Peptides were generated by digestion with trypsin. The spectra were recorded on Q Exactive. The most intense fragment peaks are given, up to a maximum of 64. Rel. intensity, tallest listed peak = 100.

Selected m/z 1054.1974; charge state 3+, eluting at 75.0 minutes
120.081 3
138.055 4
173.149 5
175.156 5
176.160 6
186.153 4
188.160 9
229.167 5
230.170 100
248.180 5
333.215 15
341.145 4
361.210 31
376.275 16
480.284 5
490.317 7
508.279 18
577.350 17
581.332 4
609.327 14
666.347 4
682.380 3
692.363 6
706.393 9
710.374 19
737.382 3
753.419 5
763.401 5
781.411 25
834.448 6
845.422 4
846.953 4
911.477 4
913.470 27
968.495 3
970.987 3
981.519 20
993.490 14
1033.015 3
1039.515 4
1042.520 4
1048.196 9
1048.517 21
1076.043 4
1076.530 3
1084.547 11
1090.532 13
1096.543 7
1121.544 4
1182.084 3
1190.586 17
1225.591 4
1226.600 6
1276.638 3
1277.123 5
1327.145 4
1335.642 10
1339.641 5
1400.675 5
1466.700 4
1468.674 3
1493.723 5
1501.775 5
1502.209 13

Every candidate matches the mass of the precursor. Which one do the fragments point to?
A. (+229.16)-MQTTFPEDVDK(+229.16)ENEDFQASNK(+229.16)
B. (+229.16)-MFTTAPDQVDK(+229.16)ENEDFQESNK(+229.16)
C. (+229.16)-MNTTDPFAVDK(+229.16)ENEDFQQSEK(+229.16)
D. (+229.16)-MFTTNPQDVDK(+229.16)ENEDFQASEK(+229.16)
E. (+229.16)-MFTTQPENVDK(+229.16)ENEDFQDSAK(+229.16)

(+229.16)-MFTTAPDQVDK(+229.16)ENEDFQESNK(+229.16), candidate B.

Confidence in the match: 0.99
What each peak is:
120.081,F immonium
230.170,intact tag
333.215,a1+
341.145,int PDQ
361.210,b1+
376.275,y1+
480.284,a2+
490.317,y2+
508.279,b2+
577.350,y3+
581.332,a3+
609.327,b3+
682.380,a4+
692.363,b4-H2O+
706.393,y4+
710.374,b4+
753.419,a5+
763.401,b5-H2O+
781.411,b5+
834.448,y5+
846.953,b11++
911.477,b12++
913.470,y11++
968.495,b13++
970.987,y12++
981.519,y6+
993.490,b7+
1033.015,b14++
1048.196,p-H2O+++
1048.517,p-NH3+++
1084.547,y14++
1090.532,b15++
1096.543,y7+
1121.544,b8+
1190.586,y16++
1225.591,y8+
1276.638,y18++
1327.145,y19++
1335.642,b10+
1339.641,y9+
1400.675,y20++
1468.674,y10+